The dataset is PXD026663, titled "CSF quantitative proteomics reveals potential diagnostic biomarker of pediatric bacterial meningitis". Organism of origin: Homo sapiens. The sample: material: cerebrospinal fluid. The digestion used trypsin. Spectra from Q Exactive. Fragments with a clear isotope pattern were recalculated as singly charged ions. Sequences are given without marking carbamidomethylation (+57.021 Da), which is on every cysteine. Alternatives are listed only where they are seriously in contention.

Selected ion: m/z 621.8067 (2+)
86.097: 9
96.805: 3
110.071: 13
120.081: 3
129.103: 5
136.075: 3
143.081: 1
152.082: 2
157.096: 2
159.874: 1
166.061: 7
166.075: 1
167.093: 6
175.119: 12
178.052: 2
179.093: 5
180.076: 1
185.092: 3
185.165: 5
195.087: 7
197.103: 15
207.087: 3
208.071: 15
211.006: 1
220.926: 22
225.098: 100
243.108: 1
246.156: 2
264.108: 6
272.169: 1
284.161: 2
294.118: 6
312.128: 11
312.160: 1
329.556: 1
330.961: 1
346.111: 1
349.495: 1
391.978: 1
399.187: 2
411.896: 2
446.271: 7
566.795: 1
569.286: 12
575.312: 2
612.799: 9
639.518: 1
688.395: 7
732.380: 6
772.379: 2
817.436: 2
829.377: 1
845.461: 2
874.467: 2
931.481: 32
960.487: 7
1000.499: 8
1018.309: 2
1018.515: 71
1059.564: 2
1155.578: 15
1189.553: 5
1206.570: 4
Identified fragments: 175.119 y1, 246.156 y2, 446.271 y4, 575.312 y5, 688.395 y6, 817.436 y7, 874.467 y8, 931.481 y9, 1018.515 y10, 1155.578 y11, 225.098 b2, 312.128 b3, 1000.499 y10-H2O, 569.286 y11-H2O^2+, 207.087 b2-H2O, 294.118 b3-H2O, 197.103 a2, 612.799 precursor-H2O^2+, 86.097 immonium L/I, 110.071 immonium H
Possible peptides:
- SHSGGELESLAR (almost certain, 99%)
PTMs: none
Molecular formula: C50H83N17O20
Calculated monoisotopic mass: 1241.6000 Da
Precursor error: -0.9 ppm
Backbone bonds with an ion: 10 of 11
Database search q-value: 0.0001
Neutral mass: 1241.599 Da
Residues the ladder does not order: S9-L10